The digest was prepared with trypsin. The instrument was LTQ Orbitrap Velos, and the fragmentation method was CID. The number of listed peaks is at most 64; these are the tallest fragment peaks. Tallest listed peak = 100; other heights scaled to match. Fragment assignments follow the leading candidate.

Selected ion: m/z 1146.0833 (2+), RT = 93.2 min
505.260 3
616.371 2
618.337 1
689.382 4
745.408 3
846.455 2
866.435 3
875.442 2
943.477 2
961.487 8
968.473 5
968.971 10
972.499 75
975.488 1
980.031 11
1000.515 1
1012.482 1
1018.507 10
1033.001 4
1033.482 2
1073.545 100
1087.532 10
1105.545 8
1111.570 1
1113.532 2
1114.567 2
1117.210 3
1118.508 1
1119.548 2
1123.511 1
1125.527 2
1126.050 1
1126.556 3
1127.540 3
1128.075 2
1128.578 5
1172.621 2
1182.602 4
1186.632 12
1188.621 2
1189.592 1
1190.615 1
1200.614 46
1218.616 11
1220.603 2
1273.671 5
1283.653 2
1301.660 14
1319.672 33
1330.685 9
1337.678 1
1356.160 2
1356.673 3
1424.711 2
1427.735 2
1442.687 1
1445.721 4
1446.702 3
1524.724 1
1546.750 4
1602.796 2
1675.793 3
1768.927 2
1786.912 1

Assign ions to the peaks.
505.260 is y5; 616.371 is b5; 618.337 is y6; 689.382 is y7; 745.408 is b6; 846.455 is b7; 875.442 is y9; 943.477 is b8-H2O; 961.487 is b8; 972.499 is y10; 1018.507 is b9; 1033.001 is y20++; 1073.545 is y11; 1087.532 is b10-H2O; 1105.545 is b10; 1186.632 is y12; 1200.614 is b11-H2O; 1218.616 is b11; 1273.671 is y13; 1301.660 is b12-H2O; 1319.672 is b12; 1330.685 is y14; 1445.721 is y15; 1546.750 is y16; 1602.796 is b15; 1675.793 is y17; 1786.912 is b17

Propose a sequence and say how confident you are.
LIFEIETDGSITPGEALSEAAK (99%)

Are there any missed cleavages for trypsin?
It has none.

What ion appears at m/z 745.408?
At m/z 745.408 the ion is b6, which denotes the first 6 residues (LIFEIE), charge 1+.